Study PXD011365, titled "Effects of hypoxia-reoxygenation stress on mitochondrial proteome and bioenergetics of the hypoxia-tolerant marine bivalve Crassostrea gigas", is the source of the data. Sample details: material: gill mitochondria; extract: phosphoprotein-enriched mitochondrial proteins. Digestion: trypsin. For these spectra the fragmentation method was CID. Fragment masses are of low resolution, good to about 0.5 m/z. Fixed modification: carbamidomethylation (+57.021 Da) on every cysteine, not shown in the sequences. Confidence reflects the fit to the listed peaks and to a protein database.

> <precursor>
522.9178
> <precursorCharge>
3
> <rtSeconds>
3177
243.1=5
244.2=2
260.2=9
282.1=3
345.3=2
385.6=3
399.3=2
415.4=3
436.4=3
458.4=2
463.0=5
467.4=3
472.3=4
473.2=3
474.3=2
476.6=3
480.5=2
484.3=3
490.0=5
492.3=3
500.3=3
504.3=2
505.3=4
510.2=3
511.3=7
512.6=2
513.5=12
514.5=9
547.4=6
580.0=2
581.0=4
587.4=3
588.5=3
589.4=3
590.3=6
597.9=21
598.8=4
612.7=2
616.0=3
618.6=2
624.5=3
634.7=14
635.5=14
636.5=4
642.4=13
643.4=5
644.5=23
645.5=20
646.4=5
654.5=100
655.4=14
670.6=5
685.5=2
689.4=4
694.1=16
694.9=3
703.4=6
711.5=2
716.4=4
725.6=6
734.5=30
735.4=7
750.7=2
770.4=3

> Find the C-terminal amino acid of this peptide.
It is lysine (K).

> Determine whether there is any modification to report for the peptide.
None.

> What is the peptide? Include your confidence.
VCLTCYQGLSHTK
Conf.: high
Lower-ranked matches: -

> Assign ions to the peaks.
472.3 [y4]; 642.4 [y6]; 770.4 [y7]; 597.9 [y10++]; 654.5 [y11++]; 734.5 [y12++]; 260.2 [b2]; 643.4 [y6 M+1]

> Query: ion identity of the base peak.
That peak, m/z 654.5, is y11++: the last 11 residues (LTCYQGLSHTK), charge 2+.

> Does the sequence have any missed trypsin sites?
Zero.